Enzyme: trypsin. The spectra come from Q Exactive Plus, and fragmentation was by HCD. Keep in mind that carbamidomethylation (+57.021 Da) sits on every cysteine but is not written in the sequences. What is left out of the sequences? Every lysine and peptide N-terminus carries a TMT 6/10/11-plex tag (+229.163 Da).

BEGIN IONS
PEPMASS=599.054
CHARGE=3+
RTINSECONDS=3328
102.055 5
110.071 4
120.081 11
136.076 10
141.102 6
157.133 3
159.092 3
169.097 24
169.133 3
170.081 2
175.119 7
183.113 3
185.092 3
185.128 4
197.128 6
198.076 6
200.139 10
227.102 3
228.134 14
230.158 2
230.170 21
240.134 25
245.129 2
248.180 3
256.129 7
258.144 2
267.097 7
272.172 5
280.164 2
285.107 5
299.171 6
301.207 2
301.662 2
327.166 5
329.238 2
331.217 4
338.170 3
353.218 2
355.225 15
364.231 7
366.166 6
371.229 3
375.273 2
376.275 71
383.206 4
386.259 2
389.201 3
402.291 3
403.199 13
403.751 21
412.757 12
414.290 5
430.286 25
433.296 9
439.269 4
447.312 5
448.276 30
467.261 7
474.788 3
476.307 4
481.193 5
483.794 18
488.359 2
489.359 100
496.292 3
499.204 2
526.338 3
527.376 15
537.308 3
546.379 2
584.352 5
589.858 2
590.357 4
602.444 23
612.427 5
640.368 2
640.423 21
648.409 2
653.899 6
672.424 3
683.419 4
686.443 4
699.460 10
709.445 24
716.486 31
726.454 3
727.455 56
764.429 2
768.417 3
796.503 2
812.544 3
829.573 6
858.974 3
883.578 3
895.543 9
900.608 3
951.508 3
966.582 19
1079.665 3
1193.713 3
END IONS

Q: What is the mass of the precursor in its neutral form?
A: 1794.140 Da. Working: subtract the proton mass 1.00728 from the m/z, then multiply by 3.

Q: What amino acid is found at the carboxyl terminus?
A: Lysine, symbol K.

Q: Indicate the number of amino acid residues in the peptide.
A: A total of 13 residues.

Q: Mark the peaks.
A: {"376.275": "y1", "489.359": "y2", "602.444": "y3", "716.486": "y4", "829.573": "y5", "900.608": "y6", "331.217": "b1", "430.286": "b2", "640.423": "b4", "727.455": "b5", "895.543": "b7", "966.582": "b8", "1079.665": "b9", "1193.713": "b10", "699.460": "y4-NH3", "812.544": "y5-NH3", "883.578": "y6-NH3", "526.338": "y8-NH3++", "709.445": "b5-H2O", "402.291": "a2", "612.427": "a4", "141.102": "int PA-CO", "157.133": "int AL-CO", "169.097": "int PA", "169.133": "int VP-CO", "185.092": "int SP", "185.128": "int AL", "197.128": "int VP", "200.139": "int LN-CO", "228.134": "int LN", "240.134": "int PAA", "256.129": "int SPA", "299.171": "int ALN", "327.166": "int SPAA", "353.218": "int PAAL", "467.261": "int PAALN", "230.170": "tag ion"}

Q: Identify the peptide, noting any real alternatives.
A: TVPLSPAALNILK (confidence 0.99)

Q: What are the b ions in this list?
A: b1, b2, b4, b5, b7, b8, b9 and b10.

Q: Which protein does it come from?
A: Site-specific integrase (E8L03_11365, A0ABX6NII1), residues 227 to 239.

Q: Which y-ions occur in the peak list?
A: y1, y2, y3, y4, y5 and y6.

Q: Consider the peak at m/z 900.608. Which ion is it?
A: m/z 900.608 = y6; the last 6 residues (ALNILK), charge 1+.